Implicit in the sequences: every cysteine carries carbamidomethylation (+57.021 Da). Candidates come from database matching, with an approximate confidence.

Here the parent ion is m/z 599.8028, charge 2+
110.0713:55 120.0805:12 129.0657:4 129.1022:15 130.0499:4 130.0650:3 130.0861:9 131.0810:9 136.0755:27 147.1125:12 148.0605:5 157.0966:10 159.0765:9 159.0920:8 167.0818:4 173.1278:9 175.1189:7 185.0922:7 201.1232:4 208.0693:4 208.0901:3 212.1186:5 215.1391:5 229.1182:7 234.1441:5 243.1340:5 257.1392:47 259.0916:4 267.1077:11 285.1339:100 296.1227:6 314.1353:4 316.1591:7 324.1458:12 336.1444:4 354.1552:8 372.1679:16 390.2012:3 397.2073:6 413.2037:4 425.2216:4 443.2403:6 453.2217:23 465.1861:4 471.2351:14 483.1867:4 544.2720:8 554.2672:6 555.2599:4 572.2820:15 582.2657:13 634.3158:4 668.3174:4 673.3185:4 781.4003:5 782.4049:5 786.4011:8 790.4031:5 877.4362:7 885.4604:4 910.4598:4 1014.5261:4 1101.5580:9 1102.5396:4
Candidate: PSEVIEFYSK
Match confidence: very high, 99%
Also possible: -
Modified residues: none; Elemental formula: C56H83N11O18; Monoisotopic mass: 1197.5918 Da; Explained intensity: 26%; Backbone bonds with an ion: 9 of 9; Cleavage: one end was not made by the enzyme
What each peak is: 147.1125 y1, 234.1441 y2, 397.2073 y3, 544.2720 y4, 673.3185 y5, 786.4011 y6, 885.4604 y7, 443.2403 y7++, 1014.5261 y8, 1101.5580 y9, 185.0922 b2, 314.1353 b3, 413.2037 b4, 129.1022 y1-H2O, 130.0861 y1-NH3, 167.0818 b2-H2O, 296.1227 b3-H2O, 157.0966 a2, 390.2012 int(IEF), 120.0805 imm F, 136.0755 imm Y

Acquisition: The protease used was trypsin. Fragment spectra were generated by HCD and measured on Q Exactive.